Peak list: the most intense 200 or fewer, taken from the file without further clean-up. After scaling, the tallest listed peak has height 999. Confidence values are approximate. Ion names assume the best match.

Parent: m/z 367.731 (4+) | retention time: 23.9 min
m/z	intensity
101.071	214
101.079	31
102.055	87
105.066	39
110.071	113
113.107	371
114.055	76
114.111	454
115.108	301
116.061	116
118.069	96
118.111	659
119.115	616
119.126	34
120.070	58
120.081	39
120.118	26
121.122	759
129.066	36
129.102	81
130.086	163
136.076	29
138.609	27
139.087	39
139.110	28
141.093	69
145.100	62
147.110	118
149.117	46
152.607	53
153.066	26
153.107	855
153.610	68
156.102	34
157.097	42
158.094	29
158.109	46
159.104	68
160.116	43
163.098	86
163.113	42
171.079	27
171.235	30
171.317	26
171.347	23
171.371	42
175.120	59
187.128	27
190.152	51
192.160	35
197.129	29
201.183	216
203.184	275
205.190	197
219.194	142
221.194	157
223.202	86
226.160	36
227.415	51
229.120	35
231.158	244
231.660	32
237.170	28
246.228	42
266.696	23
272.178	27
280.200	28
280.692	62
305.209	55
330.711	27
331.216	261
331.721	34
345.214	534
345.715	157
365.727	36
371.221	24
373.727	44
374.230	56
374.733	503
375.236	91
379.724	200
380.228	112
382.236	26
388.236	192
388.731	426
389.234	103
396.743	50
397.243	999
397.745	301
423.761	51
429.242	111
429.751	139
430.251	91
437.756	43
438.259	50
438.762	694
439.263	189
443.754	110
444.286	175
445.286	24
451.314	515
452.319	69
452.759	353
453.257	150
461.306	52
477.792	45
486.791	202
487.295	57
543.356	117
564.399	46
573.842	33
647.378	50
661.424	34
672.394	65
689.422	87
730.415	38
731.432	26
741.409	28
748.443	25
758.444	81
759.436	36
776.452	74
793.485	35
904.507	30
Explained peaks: 101.071 is imm. Q | 102.055 is imm. E | 113.107 is tag reporter | 114.111 is tag reporter | 115.108 is tag reporter | 118.111 is tag reporter | 119.115 is tag reporter | 120.118 is tag reporter | 121.122 is tag reporter | 226.160 is y1++ | 231.158 is b1++ | 231.660 is b1++ iso1 | 272.178 is b2-NH3++ | 280.692 is b2++ | 305.209 is whole tag | 345.214 is b3++ | 345.715 is b3++ iso1 | 379.724 is b4-H2O++ | 380.228 is b4-H2O++ iso1 | 388.731 is b4++ | 389.234 is b4++ iso1 | 443.754 is b5-H2O++ | 451.314 is y1 | 452.319 is y1 iso1 | 452.759 is b5++ | 453.257 is b5++ iso1 | 461.306 is b1 | 543.356 is b2-NH3 | 564.399 is y2 | 661.424 is a3 | 672.394 is b3-NH3 | 689.422 is b3 | 758.444 is b4-H2O | 759.436 is b4-NH3 | 776.452 is b4 | 904.507 is b5
Putative peptide: [+304.2054]-RVESQLK[+304.2054] - 98%
Modified residues: an iTRAQ 8-plex tag on the N-terminus and an iTRAQ 8-plex tag on K7; Chemical formula: C50[13C]14H114N18[15N]2O18; Calculated mass: 1466.9030 Da; Share of listed intensity explained: 45%

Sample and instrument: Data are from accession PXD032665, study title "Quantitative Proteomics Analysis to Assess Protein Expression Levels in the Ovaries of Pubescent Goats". The sample comes from Capra hircus. The study compares ovarian protein abundance between prepubertal and pubertal goats of an indigenous breed to find proteins linked to puberty onset. Left ovaries from three prepubertal and three pubertal goats were labelled with iTRAQ, pooled and analysed together by LC-MS/MS. The peptides result from digestion with trypsin. Instrument = Q Exactive HF.